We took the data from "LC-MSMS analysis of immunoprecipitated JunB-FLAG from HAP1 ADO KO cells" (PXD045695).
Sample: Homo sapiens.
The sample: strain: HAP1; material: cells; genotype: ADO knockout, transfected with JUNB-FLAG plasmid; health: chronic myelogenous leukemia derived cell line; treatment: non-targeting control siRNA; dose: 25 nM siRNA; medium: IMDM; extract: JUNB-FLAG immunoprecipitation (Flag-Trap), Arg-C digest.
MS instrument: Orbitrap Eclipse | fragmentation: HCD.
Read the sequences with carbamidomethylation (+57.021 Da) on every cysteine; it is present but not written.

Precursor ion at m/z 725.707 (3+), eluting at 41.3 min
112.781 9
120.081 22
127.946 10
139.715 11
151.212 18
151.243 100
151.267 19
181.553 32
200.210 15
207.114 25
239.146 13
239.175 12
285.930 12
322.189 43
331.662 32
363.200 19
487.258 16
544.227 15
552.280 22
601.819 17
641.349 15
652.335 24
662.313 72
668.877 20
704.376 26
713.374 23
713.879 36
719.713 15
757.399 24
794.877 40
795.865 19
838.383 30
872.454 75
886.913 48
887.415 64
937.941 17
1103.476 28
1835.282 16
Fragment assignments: y8 (872.454), y6 (662.313), y6^2+ (331.662), prec-64^3+ (704.376), b12^2+ (652.335), b14^2+ (757.399), b10^2+ (552.280), y3 (363.200), b11^2+ (601.819), y9^2+ (487.258), prec-18^3+ (719.713)
Assignment: SGM[+15.9949]KIGRIEDVTPIPSDSTR
Reliability: 90%
Elemental formula: C90H155N27O33S | Calculated mass: 2174.1001 Da | Explained intensity: 32% | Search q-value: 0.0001 | Protein: Small ribosomal subunit protein uS11 (RPS14, P62263) | Order not shown by the fragments: S1-D10, P13-I14, P15-D17, S18-R20